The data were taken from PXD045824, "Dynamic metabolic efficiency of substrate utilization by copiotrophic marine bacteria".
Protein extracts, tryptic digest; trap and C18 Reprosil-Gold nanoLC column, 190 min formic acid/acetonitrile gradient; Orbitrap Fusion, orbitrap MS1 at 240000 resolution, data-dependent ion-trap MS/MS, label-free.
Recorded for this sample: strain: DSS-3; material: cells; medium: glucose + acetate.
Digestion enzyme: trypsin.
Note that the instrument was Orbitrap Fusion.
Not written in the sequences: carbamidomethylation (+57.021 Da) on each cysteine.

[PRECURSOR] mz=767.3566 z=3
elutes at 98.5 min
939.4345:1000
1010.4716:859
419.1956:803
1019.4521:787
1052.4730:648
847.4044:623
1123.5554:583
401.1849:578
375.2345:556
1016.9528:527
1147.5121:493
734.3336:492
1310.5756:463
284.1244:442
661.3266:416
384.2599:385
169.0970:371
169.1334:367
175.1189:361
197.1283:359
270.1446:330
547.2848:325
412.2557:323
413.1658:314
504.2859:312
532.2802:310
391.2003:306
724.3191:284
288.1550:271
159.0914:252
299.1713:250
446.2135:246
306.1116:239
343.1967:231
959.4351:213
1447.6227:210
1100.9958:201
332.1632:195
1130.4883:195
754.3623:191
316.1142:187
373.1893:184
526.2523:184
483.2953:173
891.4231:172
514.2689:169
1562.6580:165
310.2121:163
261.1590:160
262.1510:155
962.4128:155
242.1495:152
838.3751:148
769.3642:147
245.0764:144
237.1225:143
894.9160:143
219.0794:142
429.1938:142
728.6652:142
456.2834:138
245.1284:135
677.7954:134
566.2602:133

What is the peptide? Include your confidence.
VPADELLDHYQGDWNGDLSR
Conf.: very high, 99%

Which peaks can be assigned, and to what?
159.09 [imm(W)], 169.10 [PA internal], 169.13 [a2], 175.12 [y1], 197.13 [b2], 237.12 [y4-NH3 2+], 245.08 [DE internal], 262.15 [y2], 284.12 [PAD internal], 316.11 [ADE internal], 375.23 [y3], 413.17 [PADE internal], 429.19 [ADEL internal], 526.25 [PADEL internal], 547.28 [y5], 661.33 [y6], 724.32 [y12 2+], 734.33 [y19 3+], 838.38 [y14 2+], 847.40 [y7], 894.92 [y15 2+], 959.44 [y16 2+], 1016.95 [y17 2+], 1019.45 [y9], 1052.47 [y18 2+], 1101.00 [y19 2+], 1130.49 [y10-NH3], 1147.51 [y10], 1310.58 [y11], 1447.62 [y12], 1562.66 [y13]
Likely interfering peptide: GLAGLIAPTANSYMR/2 at m/z 767.90, with 242.15 [b3], 299.17 [b4], 412.26 [b5], 939.43 [y8], 1010.47 [y9], 1123.56 [y10]